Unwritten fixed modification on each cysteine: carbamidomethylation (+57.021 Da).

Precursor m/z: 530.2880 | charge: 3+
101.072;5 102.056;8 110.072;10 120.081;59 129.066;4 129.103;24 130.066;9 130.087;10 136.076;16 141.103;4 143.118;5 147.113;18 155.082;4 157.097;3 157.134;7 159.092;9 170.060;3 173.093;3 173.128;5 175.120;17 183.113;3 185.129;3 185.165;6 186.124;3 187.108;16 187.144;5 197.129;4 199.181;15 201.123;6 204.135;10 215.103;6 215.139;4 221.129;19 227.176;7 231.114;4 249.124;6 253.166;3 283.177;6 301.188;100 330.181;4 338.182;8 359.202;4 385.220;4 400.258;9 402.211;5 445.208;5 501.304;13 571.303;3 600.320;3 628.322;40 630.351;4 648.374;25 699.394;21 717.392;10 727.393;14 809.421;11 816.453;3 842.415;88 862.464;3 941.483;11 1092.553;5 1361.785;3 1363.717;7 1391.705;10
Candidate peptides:
- LRDWGVDVFTVPGK - 99%
Mods: none
Molecular formula: C74H113N19O20
Calculated monoisotopic mass: 1587.8409 Da
Intensity explained: 72%
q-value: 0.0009
Taxon: Escherichia coli
Stretches of unproven order: L1-D3
What each peak is:
301.188	y3+
842.415	b7+
120.081	imm. F
628.322	b5+
648.374	y6+
129.103	y1-H2O+
699.394	a6+
221.129	FT-CO internal
147.113	y1+
187.108	y2-NH3+
727.393	b6+
501.304	y5+
941.483	b8+
204.135	y2+
130.087	y1-NH3+
400.258	y4+
159.092	imm. W
249.124	FT internal
215.103	VD internal
283.177	y3-H2O+
201.123	TV internal
173.128	TV-CO internal
231.114	FT-H2O internal
197.129	VP internal
155.082	PG internal
385.220	b3+
186.124	y2-H2O+
253.166	b2-NH3+
157.097	GV internal
183.113	TV-H2O internal
862.464	y8+
571.303	b4+

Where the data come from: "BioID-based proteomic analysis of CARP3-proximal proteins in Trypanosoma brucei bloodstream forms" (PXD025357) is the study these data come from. Organism: Trypanosoma brucei. Sample conditions: material: cells; time: bloodstream form. Proteolytic enzyme: trypsin. The mass spectrometer was Q Exactive. The software merged each recognised isotope cluster into one peak at charge 1.